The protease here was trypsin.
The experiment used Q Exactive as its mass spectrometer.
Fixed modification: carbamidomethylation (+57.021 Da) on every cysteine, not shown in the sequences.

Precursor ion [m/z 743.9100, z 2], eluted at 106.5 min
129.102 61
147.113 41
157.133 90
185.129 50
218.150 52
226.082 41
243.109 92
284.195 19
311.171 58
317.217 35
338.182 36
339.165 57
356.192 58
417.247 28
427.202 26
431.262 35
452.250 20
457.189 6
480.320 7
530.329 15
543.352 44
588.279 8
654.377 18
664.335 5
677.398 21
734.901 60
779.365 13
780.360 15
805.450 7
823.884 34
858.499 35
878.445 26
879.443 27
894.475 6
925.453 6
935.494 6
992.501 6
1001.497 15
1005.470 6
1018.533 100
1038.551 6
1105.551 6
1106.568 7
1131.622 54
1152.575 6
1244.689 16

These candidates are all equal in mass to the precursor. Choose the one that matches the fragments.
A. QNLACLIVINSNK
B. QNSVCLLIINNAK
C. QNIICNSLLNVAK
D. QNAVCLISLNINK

Answer: C
Matched fragment ions of the b and y series: 5 for A, 4 for B, 10 for C and 3 for D.

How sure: near certain, 99%
Fragment matches: y1-H2O at 129.10 | y1 at 147.11 | y2 at 218.15 | b2-NH3 at 226.08 | b2 at 243.11 | y3 at 317.22 | b3-H2O at 338.18 | b3-NH3 at 339.17 | b3 at 356.19 | y4 at 431.26 | b4-NH3 at 452.25 | p-H2O++ at 734.90 | y8 at 858.50 | b8-H2O at 925.45 | y9-NH3 at 1001.50 | y9 at 1018.53 | b9-H2O at 1038.55 | y10 at 1131.62 | b10-H2O at 1152.58 | y11 at 1244.69